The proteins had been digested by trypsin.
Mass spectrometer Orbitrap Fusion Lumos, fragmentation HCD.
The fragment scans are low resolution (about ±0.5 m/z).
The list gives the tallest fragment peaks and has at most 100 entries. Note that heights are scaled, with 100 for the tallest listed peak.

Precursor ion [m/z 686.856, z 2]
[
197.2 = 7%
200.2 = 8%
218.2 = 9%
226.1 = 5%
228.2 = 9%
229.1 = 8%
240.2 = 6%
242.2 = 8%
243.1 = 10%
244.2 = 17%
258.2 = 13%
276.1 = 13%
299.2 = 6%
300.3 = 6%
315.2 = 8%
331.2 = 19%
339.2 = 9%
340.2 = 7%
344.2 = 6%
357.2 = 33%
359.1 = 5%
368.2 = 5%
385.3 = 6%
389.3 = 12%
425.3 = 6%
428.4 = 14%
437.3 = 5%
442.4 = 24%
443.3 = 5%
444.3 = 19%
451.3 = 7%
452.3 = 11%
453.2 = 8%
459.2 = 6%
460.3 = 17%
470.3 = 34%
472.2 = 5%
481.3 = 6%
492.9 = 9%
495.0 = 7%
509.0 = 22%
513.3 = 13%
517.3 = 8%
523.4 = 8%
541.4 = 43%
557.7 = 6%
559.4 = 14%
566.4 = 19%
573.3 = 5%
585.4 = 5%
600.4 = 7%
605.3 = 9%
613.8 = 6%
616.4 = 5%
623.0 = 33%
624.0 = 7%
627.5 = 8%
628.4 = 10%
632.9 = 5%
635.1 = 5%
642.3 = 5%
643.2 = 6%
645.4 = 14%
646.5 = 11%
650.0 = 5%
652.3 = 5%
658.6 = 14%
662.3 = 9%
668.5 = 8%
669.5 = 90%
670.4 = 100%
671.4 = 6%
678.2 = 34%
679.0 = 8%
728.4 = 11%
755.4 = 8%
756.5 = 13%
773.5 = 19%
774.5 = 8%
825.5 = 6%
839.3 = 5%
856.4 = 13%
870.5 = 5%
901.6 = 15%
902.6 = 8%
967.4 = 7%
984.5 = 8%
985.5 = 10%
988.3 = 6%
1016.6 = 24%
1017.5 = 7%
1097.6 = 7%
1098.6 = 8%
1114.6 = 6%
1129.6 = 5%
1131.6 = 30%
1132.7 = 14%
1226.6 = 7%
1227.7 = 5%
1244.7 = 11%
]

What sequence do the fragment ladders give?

Precursor: m/z 686.856; charge: 2+; neutral mass: 1371.697 Da.

From a start of water plus a proton (19.018), the y ions read from the C-terminal end:
y2 276.1: +257.1 = a gap consistent with A + W, or E + K/Q, or R + T
y3 389.3: +113.2 = L/I
y4 517.3: +128.0 = K/Q
y5 645.4: +128.1 = K/Q
y6 773.5: +128.1 = K/Q
y7 901.6: +128.1 = K/Q
y8 1016.6: +115.0 = D
y9 1131.6: +115.0 = D
y10 1244.7: +113.1 = L/I
End of the y ladder to MH+: 128.0 = a gap consistent with K/Q, or A + G

Series: b; read from: N-terminus; start: a proton (1.007):
b 242.2: +241.2 = a gap consistent with K/Q + L/I
b 357.2: +115.0 = D
b 472.2: +115.0 = D
b 600.4: +128.2 = K/Q
b 728.4: +128.0 = K/Q
b 856.4: +128.0 = K/Q
b 984.5: +128.1 = K/Q
b 1097.6: +113.1 = L/I
b 1226.6: +129.0 = E
Interval from the last b ion to the full peptide (MH+ less H2O): 128.1 = K/Q

That gives (128.0 Da)LDD(K/Q)(K/Q)(K/Q)(K/Q)LE(K/Q); these steps do not settle the rest. I and L are not distinguished.

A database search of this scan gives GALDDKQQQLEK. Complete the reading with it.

128.0: GA, 128.059 by calculation
The whole peptide comes to 1371.699 Da, against 1371.697 measured.

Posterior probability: 99%
Fragment ions: 276.1 [y2], 389.3 [y3], 517.3 [y4], 645.4 [y5], 773.5 [y6], 901.6 [y7], 451.3 [y7 2+], 1016.6 [y8], 509.0 [y8 2+], 1131.6 [y9], 566.4 [y9 2+], 1244.7 [y10], 623.0 [y10 2+], 658.6 [y11 2+], 242.2 [b3], 357.2 [b4], 472.2 [b5], 600.4 [b6], 728.4 [b7], 856.4 [b8], 984.5 [b9], 492.9 [b9 2+], 1097.6 [b10], 1226.6 [b11], 258.2 [y2-H2O], 627.5 [y5-H2O], 628.4 [y5-NH3], 755.4 [y6-H2O], 756.5 [y6-NH3], 1114.6 [y9-NH3], 339.2 [b4-H2O], 967.4 [b9-NH3], 444.3 [a5], 678.2 [p-H2O 2+], 774.5 [y6 M+1], 902.6 [y7 M+1], 1017.5 [y8 M+1], 1132.7 [y9 M+1]